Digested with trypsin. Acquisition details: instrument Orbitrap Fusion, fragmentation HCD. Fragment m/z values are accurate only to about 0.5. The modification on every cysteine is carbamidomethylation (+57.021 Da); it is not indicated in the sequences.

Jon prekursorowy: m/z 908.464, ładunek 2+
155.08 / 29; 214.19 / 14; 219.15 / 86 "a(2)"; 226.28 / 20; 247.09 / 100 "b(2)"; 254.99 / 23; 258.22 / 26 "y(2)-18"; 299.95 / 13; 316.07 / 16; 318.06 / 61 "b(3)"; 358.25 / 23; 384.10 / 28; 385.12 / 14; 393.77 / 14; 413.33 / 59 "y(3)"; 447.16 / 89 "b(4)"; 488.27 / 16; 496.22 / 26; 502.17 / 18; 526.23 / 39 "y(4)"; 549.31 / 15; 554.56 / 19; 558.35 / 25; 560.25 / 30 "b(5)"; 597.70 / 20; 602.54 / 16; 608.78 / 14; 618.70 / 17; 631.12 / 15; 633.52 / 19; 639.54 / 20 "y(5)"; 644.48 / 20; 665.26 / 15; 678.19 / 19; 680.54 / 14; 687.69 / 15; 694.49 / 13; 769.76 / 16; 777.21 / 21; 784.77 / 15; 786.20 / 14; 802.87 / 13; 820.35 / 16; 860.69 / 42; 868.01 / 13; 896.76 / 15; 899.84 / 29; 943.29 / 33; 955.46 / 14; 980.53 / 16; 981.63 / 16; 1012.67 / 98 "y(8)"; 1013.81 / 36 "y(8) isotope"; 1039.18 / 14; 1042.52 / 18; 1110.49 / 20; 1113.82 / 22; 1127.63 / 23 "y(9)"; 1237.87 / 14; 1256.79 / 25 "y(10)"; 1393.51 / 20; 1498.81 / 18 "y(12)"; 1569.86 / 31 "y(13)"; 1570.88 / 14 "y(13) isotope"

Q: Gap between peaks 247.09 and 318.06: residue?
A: They sit 70.97 apart, and that matches alanine (A) (residue mass 71.04).

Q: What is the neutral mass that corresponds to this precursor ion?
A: The m/z less the proton mass (1.00728), all multiplied by 2, is 1814.913 Da.

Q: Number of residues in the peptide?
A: Length: 15 residues.

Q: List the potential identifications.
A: M[Oxidation]VAELEDPYILIHEK
Confidence in the match: very high